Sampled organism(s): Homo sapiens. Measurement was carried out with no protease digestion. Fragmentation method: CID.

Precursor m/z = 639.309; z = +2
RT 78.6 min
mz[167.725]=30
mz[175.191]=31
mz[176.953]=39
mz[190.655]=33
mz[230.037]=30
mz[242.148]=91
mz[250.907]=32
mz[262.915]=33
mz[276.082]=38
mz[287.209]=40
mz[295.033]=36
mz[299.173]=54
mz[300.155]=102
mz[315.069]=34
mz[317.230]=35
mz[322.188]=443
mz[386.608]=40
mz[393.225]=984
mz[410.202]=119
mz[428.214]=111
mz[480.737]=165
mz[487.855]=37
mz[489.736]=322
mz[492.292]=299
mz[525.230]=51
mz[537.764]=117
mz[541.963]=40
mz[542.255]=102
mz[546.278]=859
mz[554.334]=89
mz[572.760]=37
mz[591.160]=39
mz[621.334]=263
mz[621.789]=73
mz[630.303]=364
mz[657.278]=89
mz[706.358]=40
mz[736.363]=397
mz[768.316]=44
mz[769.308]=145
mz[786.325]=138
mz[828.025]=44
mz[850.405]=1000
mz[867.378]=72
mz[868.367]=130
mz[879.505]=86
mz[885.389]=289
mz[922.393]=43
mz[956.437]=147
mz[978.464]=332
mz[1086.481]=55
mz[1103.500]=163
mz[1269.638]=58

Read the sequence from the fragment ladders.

Precursor: m/z 639.309; charge: 2+; neutral mass: 1276.603 Da.

Reading from the C-terminal end, the y series starts at water plus a proton (19.018):
y2 322.188: +303.170 = a gap that may be F + R (this step gives no order)
y3 393.225: +71.037 = A
y4 492.292: +99.067 = V
y5 621.334: +129.042 = E
y6 736.363: +115.029 = D
y7 850.405: +114.042 = N
y8 978.464: +128.059 = Q
From the last y ion up to MH+: 299.15 = a gap that may be L/I + W (this step gives no order)

Starting from a proton (1.007), the b series reads from the N-terminus:
b(n) 300.155: +299.148 = a gap that may be L/I + W (this step gives no order)
b(n) 428.214: +128.059 = Q
b(n) 542.255: +114.041 = N
b(n) 657.278: +115.023 = D
b(n) 786.325: +129.047 = E
b(n) 885.389: +99.064 = V
b(n) 956.437: +71.048 = A
b(n) 1103.500: +147.063 = F
What is left from the last b ion to MH+ less water: 156.10 = R

Reading, N- to C-terminus: [gap 299.148]QNDEVAFR (unresolved stretches are given as masses).

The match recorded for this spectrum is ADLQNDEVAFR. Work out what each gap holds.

299.148 Da is ADL, whose residues add up to 299.148.
Peptide mass: 1276.605 Da (calculated).

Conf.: firm, 99%
Peak annotations: 322.188 y2 +FR, 393.225 y3 +A, 492.292 y4 +V, 621.334 y5 +E, 736.363 y6 +D, 850.405 y7 +N, 978.464 y8 +Q, 489.736 y8^2+, 546.278 y9^2+ +L, 300.155 b3 +ADL, 428.214 b4 +Q, 542.255 b5 +N, 657.278 b6 +D, 786.325 b7 +E, 885.389 b8 +V, 956.437 b9 +A, 1103.500 b10 +F, 537.764 y9-NH3^2+, 410.202 b4-H2O, 525.230 b5-NH3, 768.316 b7-H2O, 867.378 b8-H2O, 868.367 b8-NH3, 1086.481 b10-NH3, 630.303 precursor-H2O^2+, 242.148 internal LQ